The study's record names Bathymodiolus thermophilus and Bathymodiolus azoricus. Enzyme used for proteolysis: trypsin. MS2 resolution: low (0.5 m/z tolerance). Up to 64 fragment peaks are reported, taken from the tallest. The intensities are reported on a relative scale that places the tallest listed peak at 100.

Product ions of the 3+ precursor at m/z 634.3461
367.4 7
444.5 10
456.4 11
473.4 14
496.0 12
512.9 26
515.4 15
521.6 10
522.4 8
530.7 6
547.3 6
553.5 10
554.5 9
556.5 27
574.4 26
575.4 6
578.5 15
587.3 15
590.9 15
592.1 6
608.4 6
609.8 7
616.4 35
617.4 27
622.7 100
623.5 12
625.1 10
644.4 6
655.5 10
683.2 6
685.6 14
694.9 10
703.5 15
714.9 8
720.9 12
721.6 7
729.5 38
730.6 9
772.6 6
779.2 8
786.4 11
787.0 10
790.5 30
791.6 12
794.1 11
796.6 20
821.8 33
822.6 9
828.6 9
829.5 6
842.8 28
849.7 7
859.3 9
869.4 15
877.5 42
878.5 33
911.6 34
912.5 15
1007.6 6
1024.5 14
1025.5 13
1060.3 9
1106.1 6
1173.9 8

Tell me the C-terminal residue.
Lysine, written K.

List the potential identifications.
LNLNDLLDISSETNVLK, 99%

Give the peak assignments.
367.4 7 ?
444.5 10 ?
456.4 11 b8++ or y4-NH3
473.4 14 y4
496.0 12 y9++
512.9 26 b9++
515.4 15 ?
521.6 10 ?
522.4 8 ?
530.7 6 ?
547.3 6 b10-H2O++
553.5 10 y10++
554.5 9 ?
556.5 27 b10++ or y5-H2O
574.4 26 y5
575.4 6 y5 13C
578.5 15 ?
587.3 15 ?
590.9 15 b11-H2O++
592.1 6 ?
608.4 6 ?
609.8 7 y11++
616.4 35 ?
617.4 27 ?
622.7 100 ?
623.5 12 ?
625.1 10 ?
644.4 6 ?
655.5 10 a6 or b12-H2O++
683.2 6 ?
685.6 14 ?
694.9 10 ?
703.5 15 y6
714.9 8 b13++
720.9 12 ?
721.6 7 ?
729.5 38 ?
730.6 9 ?
772.6 6 ?
779.2 8 ?
786.4 11 ?
787.0 10 ?
790.5 30 y7
791.6 12 y7 13C
794.1 11 ?
796.6 20 b7
821.8 33 b15++
822.6 9 ?
828.6 9 ?
829.5 6 ?
842.8 28 ?
849.7 7 ?
859.3 9 ?
869.4 15 ?
877.5 42 y8
878.5 33 ?
911.6 34 b8
912.5 15 b8 13C
1007.6 6 b9-NH3
1024.5 14 ?
1025.5 13 ?
1060.3 9 ?
1106.1 6 ?
1173.9 8 ?

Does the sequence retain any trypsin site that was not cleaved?
No, none.

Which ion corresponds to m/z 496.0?
What appears at m/z 496.0 is y9++, namely the last 9 residues (ISSETNVLK), charge 2+.